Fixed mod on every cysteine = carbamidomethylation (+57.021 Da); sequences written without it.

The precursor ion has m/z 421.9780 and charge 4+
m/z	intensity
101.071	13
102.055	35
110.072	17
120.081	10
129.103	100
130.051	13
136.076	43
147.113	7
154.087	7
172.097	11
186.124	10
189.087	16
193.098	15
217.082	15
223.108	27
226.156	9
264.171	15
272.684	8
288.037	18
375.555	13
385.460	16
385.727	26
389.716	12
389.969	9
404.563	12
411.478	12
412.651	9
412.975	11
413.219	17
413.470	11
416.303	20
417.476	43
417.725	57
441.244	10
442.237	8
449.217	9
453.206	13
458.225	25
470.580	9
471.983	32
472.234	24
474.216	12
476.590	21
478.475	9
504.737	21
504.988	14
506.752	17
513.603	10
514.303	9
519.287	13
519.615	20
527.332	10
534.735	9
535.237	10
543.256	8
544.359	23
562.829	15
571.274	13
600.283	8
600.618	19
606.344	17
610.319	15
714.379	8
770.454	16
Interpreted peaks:
mz,ion
147.11,y_1
416.30,y_3
544.36,y_4
272.68,y_4(2+)
770.45,y_6
385.73,y_6(2+)
514.30,y_8(2+)
562.83,y_9(2+)
375.56,y_9(3+)
606.34,y_10(2+)
404.56,y_10(3+)
714.38,y_12(2+)
476.59,y_12(3+)
519.29,y_13(3+)
389.72,y_13(4+)
130.05,b_1
474.22,b_4
458.23,b_8(2+)
506.75,b_9(2+)
571.27,b_10(2+)
513.60,b_13(3+)
129.10,y_1-H2O
527.33,y_4-NH3
264.17,y_4-NH3(2+)
441.24,y_7-H2O(2+)
449.22,b_8-H2O(2+)
102.06,a_1
417.48,precursor-H2O(4+)
417.73,precursor-NH3(4+)
189.09,int SE-CO
217.08,int SE
226.16,int PK
101.07,Imm-Q
389.97,y_13(4+)+i
Peptide: [Acetyl]-SKSESPKEPEQLRK
Estimated confidence: confident
Other possibilities: none in contention
Molecular formula: C71H121N21O26; Calculated monoisotopic mass: 1683.8792 Da; Matched intensity: 59%; Cleavages seen: 10 of 13; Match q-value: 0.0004; Neutral mass: 1683.883 Da; Order not shown by the fragments: S3-E4, K7-E8, L12-R13

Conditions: This sample is of Homo sapiens origin. The sample: genotype: wild type. Was there a digestion step? No, the peptides were measured without protease treatment. These spectra were measured on Orbitrap Exploris 480.